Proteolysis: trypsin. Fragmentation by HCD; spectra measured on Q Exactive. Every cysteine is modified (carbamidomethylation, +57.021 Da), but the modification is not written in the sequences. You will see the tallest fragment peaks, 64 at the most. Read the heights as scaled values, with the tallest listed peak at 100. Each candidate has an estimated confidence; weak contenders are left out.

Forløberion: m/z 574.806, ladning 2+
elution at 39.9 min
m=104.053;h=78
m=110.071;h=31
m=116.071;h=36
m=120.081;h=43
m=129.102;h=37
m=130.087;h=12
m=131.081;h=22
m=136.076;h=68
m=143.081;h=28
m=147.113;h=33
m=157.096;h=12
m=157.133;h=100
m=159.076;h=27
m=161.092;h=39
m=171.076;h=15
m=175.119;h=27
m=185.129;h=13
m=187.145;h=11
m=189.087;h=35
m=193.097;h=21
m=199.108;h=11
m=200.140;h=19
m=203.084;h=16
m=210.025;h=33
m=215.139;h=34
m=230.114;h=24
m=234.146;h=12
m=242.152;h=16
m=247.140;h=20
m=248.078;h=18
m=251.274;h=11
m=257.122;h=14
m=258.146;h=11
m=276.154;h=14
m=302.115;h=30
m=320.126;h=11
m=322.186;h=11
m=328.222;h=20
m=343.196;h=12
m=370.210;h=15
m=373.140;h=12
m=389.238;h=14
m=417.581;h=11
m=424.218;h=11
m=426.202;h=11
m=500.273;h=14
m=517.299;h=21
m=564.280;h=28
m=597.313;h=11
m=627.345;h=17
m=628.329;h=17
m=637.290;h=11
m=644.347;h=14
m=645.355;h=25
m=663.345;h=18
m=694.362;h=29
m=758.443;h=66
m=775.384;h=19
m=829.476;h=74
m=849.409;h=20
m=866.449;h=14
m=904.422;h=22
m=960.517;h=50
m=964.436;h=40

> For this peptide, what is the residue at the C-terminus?
K = lysine.

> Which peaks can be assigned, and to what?
mz,ion
104.053,imm M
129.102,y1-H2O
130.087,y1-NH3
147.113,y1
161.092,a2
171.076,b2-H2O
189.087,b2
258.146,y2-H2O
276.154,y2
302.115,b3-H2O
320.126,b3
370.210,int LQQ
389.238,y3
500.273,y4-NH3
517.299,y4
627.345,y5-H2O
628.329,y5-NH3
645.355,y5
758.443,y6
829.476,y7
960.517,y8

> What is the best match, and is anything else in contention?
STMALQQLEK
Reliability: 99%
Further peaks fit a co-eluting peptide: AIDDAVAQMSK (2+), giving b2 185.129, y2 234.146, y5 564.280, y6 663.345, y8 849.409, y9 964.436